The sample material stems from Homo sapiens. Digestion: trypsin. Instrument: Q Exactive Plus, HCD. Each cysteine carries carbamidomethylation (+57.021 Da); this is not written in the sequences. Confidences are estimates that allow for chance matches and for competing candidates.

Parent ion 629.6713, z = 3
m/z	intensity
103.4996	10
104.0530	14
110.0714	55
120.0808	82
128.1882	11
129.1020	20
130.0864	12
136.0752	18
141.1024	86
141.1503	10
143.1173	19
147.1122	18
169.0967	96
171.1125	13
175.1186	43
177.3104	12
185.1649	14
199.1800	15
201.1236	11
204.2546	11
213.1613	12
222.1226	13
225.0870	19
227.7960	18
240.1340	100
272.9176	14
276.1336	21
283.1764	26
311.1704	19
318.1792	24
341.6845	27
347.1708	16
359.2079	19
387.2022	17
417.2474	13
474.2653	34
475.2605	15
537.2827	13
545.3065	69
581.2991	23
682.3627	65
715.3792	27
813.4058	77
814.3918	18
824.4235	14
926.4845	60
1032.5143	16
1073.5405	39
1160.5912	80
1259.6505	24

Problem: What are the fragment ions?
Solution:
- 240.1340: b3
- 169.0967: b2
- 141.1024: a2
- 120.0808: Imm-F
- 1160.5912: y10
- 813.4058: y7
- 545.3065: y5
- 682.3627: y6
- 926.4845: y8
- 110.0714: Imm-H
- 175.1186: y1
- 1073.5405: y9
- 474.2653: y4
- 341.6845: y6²⁺
- 715.3792: y13²⁺
- 283.1764: a4
- 1259.6505: y11
- 318.1792: int FGL
- 276.1336: int AFG
- 311.1704: b4
- 143.1173: int GL-CO
- 387.2022: int PAAF
- 347.1708: int AAFG
- 824.4235: y15²⁺
- 185.1649: int LV-CO
- 104.0530: Imm-M
- 222.1226: b3-H2O
- 417.2474: y3
- 171.1125: int GL
- 537.2827: y9²⁺
- 213.1613: int LV

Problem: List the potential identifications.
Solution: APAAFGLVSFLMHAGLER
Certainty: almost certain

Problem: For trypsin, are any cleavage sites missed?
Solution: Missed cleavages: none.

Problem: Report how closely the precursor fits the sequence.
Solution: Error +2.5 ppm vs. calculated m/z 629.6697.